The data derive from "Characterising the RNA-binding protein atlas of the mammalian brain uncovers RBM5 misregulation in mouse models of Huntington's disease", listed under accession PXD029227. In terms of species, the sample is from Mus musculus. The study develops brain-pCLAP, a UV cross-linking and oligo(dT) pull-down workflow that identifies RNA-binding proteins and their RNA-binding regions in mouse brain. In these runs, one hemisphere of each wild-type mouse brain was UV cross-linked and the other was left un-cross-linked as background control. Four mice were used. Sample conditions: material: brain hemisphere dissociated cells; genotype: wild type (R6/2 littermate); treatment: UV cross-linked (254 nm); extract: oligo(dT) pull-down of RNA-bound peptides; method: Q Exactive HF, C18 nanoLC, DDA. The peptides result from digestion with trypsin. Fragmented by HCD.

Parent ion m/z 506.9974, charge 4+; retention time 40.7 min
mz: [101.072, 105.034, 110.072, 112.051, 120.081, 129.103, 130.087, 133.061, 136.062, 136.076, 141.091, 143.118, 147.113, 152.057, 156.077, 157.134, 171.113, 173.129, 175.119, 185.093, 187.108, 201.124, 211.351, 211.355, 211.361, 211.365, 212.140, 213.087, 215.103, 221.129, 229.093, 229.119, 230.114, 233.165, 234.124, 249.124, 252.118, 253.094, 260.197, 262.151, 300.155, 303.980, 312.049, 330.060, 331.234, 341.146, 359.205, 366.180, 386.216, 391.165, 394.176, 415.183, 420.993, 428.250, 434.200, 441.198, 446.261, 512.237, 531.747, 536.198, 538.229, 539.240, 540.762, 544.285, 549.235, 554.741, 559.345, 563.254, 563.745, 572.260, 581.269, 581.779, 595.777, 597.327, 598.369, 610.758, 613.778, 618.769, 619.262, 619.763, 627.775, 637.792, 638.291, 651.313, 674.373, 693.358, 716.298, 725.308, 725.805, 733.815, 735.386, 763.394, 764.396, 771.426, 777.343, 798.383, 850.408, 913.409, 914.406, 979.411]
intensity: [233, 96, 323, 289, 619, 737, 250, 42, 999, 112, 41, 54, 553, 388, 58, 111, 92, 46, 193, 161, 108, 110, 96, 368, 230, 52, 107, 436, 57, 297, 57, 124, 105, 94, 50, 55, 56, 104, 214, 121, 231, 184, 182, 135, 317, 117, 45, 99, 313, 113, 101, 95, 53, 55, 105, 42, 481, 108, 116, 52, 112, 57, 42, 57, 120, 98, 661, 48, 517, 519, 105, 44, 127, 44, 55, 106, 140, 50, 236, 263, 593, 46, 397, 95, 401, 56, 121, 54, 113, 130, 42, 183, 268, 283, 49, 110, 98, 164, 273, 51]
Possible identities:
  KM[Oxidation]N[Deamidated]GTLDHPDQPDLDAIK - near certain, 98%
Mods: oxidation on M2 and deamidation on N3
Elemental formula: C85H137N23O32S
Calculated mass: 2023.9521 Da
Intensity explained: 45%
Backbone bonds with an ion: 12 of 17
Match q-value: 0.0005
Protein match: Isoform 4 of CUGBP Elav-like family member 1 (Celf1, P28659-4)
Protein positions: 27-44
Neutral mass: 2023.960 Da
Residues whose order the peaks leave open: K1-N3, G4-T5, L6-D7, P9-D10
Labelled peaks: y1-H2O 129.103, y5 559.345, b11++ 627.775, y1 147.113, b10++ 563.745, y4 446.261, y6 674.373, imm H 110.072, y3 331.234, y7++ 386.216, y7 771.426, b8 914.406, b11-NH3++ isotope 619.763, y1-NH3 130.087, b11-NH3++ 619.262, imm Q 101.072, LDA internal 300.155, y2 260.197, b13++ 733.815, b5 549.235, PDQ internal 341.146, b3 391.165, PDLDA internal 512.237, b2-CH4SO 212.140, LDH internal 366.180, b10-H2O++ 554.741, b8-CH4SO 850.408, DLDA internal 415.183, y4-H2O 428.250, b13-NH3++ 725.308, b11-H2O++ 618.769, b7 777.343, PDLD internal 441.198